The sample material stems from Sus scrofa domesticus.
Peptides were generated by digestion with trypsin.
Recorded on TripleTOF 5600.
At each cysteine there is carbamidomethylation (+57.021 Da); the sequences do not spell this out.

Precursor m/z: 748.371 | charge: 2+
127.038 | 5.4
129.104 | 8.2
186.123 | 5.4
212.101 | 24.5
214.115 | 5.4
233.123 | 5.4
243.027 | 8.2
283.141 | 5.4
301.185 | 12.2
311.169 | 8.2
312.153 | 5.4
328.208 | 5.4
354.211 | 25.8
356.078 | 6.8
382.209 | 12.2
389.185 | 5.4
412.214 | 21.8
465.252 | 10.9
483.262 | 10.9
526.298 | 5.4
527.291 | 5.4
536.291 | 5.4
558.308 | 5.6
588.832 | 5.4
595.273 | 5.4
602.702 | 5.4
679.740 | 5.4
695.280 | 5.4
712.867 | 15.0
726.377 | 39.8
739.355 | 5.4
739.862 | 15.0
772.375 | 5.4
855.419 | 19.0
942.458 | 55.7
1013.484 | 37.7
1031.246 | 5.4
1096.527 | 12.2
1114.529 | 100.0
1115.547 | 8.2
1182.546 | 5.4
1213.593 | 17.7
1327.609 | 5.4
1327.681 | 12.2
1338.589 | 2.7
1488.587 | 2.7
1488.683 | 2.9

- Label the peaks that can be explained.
  301.185  y3
726.377  y7
855.419  y8
942.458  y9
1013.484  y10
1114.529  y11
1213.593  y12
712.867  y14 2+
283.141  b3
382.209  b4
483.262  b5
129.104  y1-H2O
412.214  y4-H2O
1096.527  y11-H2O
465.252  b5-H2O
536.291  b6-H2O
354.211  a4
739.355  precursor-H2O 2+
739.862  precursor-NH3 2+
212.101  internal PN
311.169  internal PNV

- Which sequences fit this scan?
  APNVTASEPAQEGPK - 0.99

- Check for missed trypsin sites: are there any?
  Missed cleavages: none.